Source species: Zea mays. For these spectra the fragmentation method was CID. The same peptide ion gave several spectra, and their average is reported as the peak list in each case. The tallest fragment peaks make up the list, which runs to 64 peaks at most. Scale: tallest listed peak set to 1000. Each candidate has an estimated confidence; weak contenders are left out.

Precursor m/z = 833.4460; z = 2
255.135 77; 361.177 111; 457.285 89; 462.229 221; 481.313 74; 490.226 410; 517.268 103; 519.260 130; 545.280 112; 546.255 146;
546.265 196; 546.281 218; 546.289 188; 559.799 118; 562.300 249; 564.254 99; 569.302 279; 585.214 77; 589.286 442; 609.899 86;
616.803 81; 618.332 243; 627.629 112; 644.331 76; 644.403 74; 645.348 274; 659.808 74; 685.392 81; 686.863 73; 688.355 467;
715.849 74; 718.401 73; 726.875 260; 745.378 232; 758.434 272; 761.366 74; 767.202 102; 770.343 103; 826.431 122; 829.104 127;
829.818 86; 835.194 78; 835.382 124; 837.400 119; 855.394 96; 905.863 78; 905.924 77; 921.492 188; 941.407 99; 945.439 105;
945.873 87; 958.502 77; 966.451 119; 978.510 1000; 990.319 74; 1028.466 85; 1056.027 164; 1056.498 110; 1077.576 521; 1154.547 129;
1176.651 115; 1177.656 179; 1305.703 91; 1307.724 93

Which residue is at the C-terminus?
Arginine, R.

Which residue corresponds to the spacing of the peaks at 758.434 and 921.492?
Measured gap 163.058 versus residue mass 163.063: a match to tyrosine (Y).

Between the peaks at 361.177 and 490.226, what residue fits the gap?
Delta = 129.049; match: glutamate (E) (residue mass 129.043).

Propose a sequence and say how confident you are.
AAAFEVVGYLVEELR
Confidence: very high, 99%
Could also be: none found

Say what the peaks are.
546.289 = y4, 645.348 = y5, 758.434 = y6, 921.492 = y7, 978.510 = y8, 1077.576 = y9, 1176.651 = y10, 1305.703 = y11, 726.875 = y12^2, 361.177 = b4, 490.226 = b5, 589.286 = b6, 688.355 = b7, 745.378 = b8, 644.331 = y11-H2O^2, 462.229 = a5

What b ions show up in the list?
b4, b5, b6, b7 and b8.